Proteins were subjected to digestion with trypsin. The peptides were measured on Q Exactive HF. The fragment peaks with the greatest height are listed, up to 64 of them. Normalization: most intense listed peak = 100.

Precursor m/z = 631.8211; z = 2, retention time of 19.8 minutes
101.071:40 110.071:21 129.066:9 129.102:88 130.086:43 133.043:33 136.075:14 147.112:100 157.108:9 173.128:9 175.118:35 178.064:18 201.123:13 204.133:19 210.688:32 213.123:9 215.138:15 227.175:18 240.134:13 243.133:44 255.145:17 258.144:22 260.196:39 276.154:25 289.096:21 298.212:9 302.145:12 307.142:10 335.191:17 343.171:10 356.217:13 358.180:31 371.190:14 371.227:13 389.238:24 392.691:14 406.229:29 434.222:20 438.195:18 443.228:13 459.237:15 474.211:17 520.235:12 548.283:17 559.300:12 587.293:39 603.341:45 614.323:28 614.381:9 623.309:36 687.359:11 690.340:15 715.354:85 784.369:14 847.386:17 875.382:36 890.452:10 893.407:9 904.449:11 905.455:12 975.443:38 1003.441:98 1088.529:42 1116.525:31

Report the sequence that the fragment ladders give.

Neutral mass 1261.628 Da (precursor m/z 631.8211, 2+).

Take water plus a proton (19.018) as the start and read the y series from the C-terminus:
y1 147.112: +128.094 = K
y2 260.196: +113.084 = L/I
y4 548.283: +288.087 = a gap consistent with C(+57.02) + Q
Beyond the last y ion, up to the whole peptide (MH+): 714.35 = an unread stretch

b ladder, starting at 1.007 for a proton, read from the N-terminus:
b ion 343.171: +342.164 = a gap consistent with R + W
b ion 474.211: +131.040 = M
b ion 587.293: +113.082 = L/I
b ion 715.354: +128.061 = Q
b ion 875.382: +160.028 = C(+57.02)
b ion 1003.441: +128.059 = Q
b ion 1116.525: +113.084 = L/I
Gap from the last b ion to MH+ - H2O: 128.10 = K

Result: <gap 342.164>MLQC[Carbamidomethyl]QLK, incomplete where a mass is shown. L is written for L/I.

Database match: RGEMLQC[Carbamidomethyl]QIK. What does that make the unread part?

RGE weighs 342.165, for the gap of 342.164.
Whole peptide: calculated 1261.627 Da, measured 1261.628.

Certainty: confident, 99%
Identified fragments:
101.071 imm(Q)
129.102 y1-H2O
130.086 y1-NH3
133.043 imm(C(cam))
147.112 y1
260.196 y2
289.096 QC[Carbamidomethyl] internal
343.171 b3
358.180 b6(2+)
371.227 y3-NH3
438.195 b7(2+)
474.211 b4
548.283 y4
559.300 a5
587.293 b5
623.309 parent-NH3(2+)
687.359 a6
715.354 b6
847.386 a7
875.382 b7
975.443 a8
1003.441 b8
1088.529 a9
1116.525 b9